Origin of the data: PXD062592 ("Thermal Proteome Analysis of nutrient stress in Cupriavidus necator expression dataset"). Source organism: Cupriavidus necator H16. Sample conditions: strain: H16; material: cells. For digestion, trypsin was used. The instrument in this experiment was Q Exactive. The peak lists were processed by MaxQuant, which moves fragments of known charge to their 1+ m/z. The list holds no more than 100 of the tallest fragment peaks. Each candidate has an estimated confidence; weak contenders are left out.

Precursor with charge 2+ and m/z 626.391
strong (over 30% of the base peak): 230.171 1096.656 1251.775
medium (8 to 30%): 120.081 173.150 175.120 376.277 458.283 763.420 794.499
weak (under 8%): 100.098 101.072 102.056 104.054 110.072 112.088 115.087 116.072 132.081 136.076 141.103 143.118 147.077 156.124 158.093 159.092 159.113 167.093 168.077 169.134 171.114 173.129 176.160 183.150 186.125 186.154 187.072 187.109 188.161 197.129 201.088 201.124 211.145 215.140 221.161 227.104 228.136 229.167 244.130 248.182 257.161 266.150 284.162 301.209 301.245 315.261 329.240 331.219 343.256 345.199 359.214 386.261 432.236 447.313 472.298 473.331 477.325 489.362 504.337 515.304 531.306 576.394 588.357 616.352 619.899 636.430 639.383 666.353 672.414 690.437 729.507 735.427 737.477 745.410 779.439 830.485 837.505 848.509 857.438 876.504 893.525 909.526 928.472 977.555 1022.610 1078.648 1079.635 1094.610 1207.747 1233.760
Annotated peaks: 376.277 y1; 489.362 y2; 636.430 y3; 737.477 y4; 794.499 y5; 909.526 y6; 343.256 b1; 458.283 b2; 515.304 b3; 616.352 b4; 763.420 b5; 876.504 b6; 745.410 b5-H2O; 315.261 a1; 588.357 a4; 735.427 a5; 848.509 a6; 1251.775 p; 120.081 immonium F; 230.171 whole tag
Sequence: [TMT6plex]-LDGTFIK[TMT6plex]
Match confidence: 0.99
Modifications: a TMT 6/10/11-plex tag on the N-terminus and a TMT 6/10/11-plex tag on K7; Calculated mass: 1250.7640 Da; Cleavages seen: 6 of 6; Organism: Cupriavidus necator; Observed mass: 1250.767 Da; Residues whose order the peaks leave open: none